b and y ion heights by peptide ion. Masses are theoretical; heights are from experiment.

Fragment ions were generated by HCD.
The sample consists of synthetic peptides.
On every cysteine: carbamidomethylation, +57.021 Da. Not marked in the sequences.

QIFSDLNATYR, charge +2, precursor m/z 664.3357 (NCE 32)
175.119 100 y1+
242.150 140 b2+
338.182 50 y2+
389.218 20 b3+
439.230 90 y3+
510.267 150 y4+
624.310 280 y5+
737.394 380 y6+
852.421 270 y7+
939.453 559 y8+
1086.521 999 y9+
1199.605 50 y10+

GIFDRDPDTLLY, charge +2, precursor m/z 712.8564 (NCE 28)
171.113 30 b2+
182.081 120 y1+
295.165 330 y2+
458.712 10 b8++
509.235 250 b9++
565.777 290 b10++
589.309 20 b5+
622.320 70 b11++
704.336 90 b6+
916.416 110 b8+
1017.464 450 b9+
1107.532 20 y9+
1130.548 999 b10+
1243.632 130 b11+
1254.600 40 y10+

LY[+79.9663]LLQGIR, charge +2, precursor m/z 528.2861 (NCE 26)
175.119 160 y1+
288.203 30 y2+
345.224 500 y3+
357.121 959 b2+
470.205 609 b3+
473.283 569 y4+
583.289 220 b4+
586.367 509 y5+
699.451 999 y6+
711.348 90 b5+
768.369 40 b6+
881.453 40 b7+
942.481 390 y7+

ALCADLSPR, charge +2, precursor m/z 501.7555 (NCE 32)
175.119 60 y1+
185.128 200 b2+
272.172 130 y2+
345.159 120 b3+
359.204 240 y3+
409.695 200 y7++
466.237 20 y8++
472.288 529 y4+
531.223 10 b5+
587.315 589 y5+
658.352 689 y6+
818.383 999 y7+
931.467 10 y8+

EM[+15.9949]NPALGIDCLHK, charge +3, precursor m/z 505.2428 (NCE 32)
147.113 180 y1+
277.085 150 b2+
279.147 80 y4++
284.172 270 y2+
336.660 80 y5++
391.128 200 b3+
393.202 80 y6++
397.256 60 y3+
478.255 180 y8++
488.181 140 b4+
513.774 80 y9++
557.286 200 y4+
559.218 180 b5+
562.300 559 y10++
619.322 130 y11++
672.313 669 y5+
729.324 90 b7+
785.397 170 y6+
842.408 999 b8+
955.503 430 y8+
1026.540 170 y9+

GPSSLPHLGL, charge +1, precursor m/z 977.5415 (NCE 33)
155.081 20 b2+
242.114 30 b3+
302.207 20 y3+
329.146 40 b4+
439.266 260 y4+
442.230 50 b5+
536.319 999 y5+
649.403 50 y6+
676.341 220 b7+
736.435 40 y7+
789.425 250 b8+
846.447 50 b9+

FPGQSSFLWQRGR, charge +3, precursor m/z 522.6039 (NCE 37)
175.119 30 y1+
232.140 30 y2+
245.128 30 b2+
351.693 30 y5++
408.235 20 y6++
481.770 30 y7++
516.300 10 y4+
525.286 70 y8++
568.802 240 y9++
632.831 140 y10++
661.342 999 y11++
702.379 40 y5+
709.868 240 y12++

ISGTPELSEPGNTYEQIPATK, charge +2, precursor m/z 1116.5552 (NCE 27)
201.123 40 b2+
248.160 70 y2+
319.198 20 y3+
359.193 80 b4+
416.250 889 y4+
529.334 80 y5+
585.288 120 b6+
657.393 50 y6+
659.836 30 y12++
698.372 70 b7+
785.404 20 b8+
786.436 60 y7+
824.415 30 y15++
914.447 130 b9+
937.463 420 y17++
949.499 50 y8+
987.986 20 y18++
1016.497 20 y19++
1050.547 40 y9+
1164.589 30 y10+
1182.564 10 b12+
1221.611 30 y11+
1318.664 999 y12+
1447.706 150 y13+
1534.738 260 y14+
1647.822 80 y15+
1703.776 20 b16+
1776.865 10 y16+
1816.860 50 b17+
1873.918 100 y17+

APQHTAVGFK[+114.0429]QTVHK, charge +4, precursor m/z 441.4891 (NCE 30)
147.113 480 y1+
169.097 120 b2+
268.135 300 b5++
284.172 669 y2+
334.522 60 y7+++
383.240 220 y3+
410.231 90 y10+++
427.746 310 y6++
434.215 120 b4+
455.233 50 b9++
484.288 539 y4+
489.600 90 y12+++
501.280 460 y7++
529.791 999 y8++
535.262 380 b5+
564.637 619 y14+++
576.301 100 b10++
579.325 589 y9++
606.299 180 b6+
612.346 539 y5+
614.844 180 y10++
665.367 200 y11++
705.368 160 b7+
733.897 440 y12++
762.389 100 b8+
854.484 260 y6+
1001.553 60 y7+
1058.574 270 y8+

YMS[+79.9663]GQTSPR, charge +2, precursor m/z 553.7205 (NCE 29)
175.119 649 y1+
272.172 360 y2+
295.111 340 b2+
359.204 410 y3+
460.251 759 y4+
462.109 100 b3+
472.189 120 y8++
588.310 270 y5+
645.331 579 y6+
812.330 999 y7+
943.370 110 y8+

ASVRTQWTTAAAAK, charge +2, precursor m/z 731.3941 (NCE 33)
147.113 749 y1+
218.150 999 y2+
289.187 624 y3+
360.224 437 y4+
414.246 125 b4+
415.219 125 b7++
431.261 187 y5+
465.743 62 b8++
516.267 250 b9++
532.309 125 y6+
551.786 375 b10++
587.304 375 b11++
622.823 125 b12++
633.357 125 y7+
643.352 187 b6+
819.436 125 y8+
829.432 250 b7+
930.479 250 b8+
1031.527 250 b9+
1048.542 62 y10+
1102.564 437 b10+
1173.601 624 b11+
1244.638 749 b12+
1315.675 624 b13+

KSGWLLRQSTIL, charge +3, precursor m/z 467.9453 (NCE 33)
132.102 999 y1+
216.134 50 b2+
245.186 90 y2+
273.156 20 b3+
421.256 30 b7++
459.235 60 b4+
485.285 100 b8++
528.801 170 b9++
561.324 160 y5+
572.319 60 b5+
579.325 509 b10++
635.867 110 b11++
685.403 10 b6+
1056.595 20 b9+
1157.643 40 b10+

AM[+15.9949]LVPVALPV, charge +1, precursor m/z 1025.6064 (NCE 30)
215.139 210 y2+
219.080 420 b2+
328.223 50 y3+
332.164 999 b3+
431.232 350 b4+
528.285 90 b5+
595.381 220 y6+
627.353 60 b6+
698.391 200 b7+
811.475 190 b8+